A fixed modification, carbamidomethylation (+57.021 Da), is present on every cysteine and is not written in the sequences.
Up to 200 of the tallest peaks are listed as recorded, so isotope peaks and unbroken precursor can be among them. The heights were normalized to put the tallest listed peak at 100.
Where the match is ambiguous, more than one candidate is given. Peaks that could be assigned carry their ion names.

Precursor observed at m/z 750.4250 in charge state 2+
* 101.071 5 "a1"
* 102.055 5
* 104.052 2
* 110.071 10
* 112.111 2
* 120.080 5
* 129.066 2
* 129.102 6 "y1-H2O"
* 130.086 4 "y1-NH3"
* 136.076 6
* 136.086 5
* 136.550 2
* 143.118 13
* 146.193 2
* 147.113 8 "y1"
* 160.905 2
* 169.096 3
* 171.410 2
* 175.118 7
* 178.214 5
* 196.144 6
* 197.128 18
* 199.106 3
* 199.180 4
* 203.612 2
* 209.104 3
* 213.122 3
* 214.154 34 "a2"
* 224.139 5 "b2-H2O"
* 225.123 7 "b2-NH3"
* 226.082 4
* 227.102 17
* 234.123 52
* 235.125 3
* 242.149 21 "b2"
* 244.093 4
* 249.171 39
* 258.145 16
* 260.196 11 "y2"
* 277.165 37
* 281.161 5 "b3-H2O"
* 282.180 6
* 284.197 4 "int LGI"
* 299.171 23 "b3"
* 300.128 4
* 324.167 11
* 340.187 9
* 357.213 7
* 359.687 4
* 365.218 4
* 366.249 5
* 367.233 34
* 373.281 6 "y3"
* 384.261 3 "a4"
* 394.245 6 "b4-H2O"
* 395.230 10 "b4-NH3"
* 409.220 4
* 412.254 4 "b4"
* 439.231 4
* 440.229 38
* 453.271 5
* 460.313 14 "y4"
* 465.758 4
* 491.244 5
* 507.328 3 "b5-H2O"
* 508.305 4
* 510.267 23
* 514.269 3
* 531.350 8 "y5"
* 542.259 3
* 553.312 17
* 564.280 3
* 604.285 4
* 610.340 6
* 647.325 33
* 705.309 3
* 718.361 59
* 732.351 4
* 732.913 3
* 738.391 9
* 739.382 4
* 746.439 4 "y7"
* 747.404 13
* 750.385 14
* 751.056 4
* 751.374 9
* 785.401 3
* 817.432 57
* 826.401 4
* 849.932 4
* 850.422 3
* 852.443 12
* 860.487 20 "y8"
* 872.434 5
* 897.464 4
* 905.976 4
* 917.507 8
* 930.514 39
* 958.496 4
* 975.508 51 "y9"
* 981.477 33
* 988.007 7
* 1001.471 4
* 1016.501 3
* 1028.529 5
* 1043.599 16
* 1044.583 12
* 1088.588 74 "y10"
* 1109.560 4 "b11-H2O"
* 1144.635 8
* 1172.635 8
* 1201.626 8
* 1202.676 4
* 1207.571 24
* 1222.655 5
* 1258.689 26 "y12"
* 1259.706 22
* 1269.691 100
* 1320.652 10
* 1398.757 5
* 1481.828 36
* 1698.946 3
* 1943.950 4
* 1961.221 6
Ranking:
1) QLGIIDNNTASILK (prob. 0.99)
Mods: none | Formula: C65H114N18O22 | Monoisotopic mass: 1498.8355 Da | Bonds covered: 11 of 13 | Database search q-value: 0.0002 | Measured neutral mass: 1498.835 Da

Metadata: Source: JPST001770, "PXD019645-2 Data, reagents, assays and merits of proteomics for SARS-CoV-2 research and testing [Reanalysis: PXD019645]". Cleaved with trypsin. Data acquired on Orbitrap Fusion Lumos.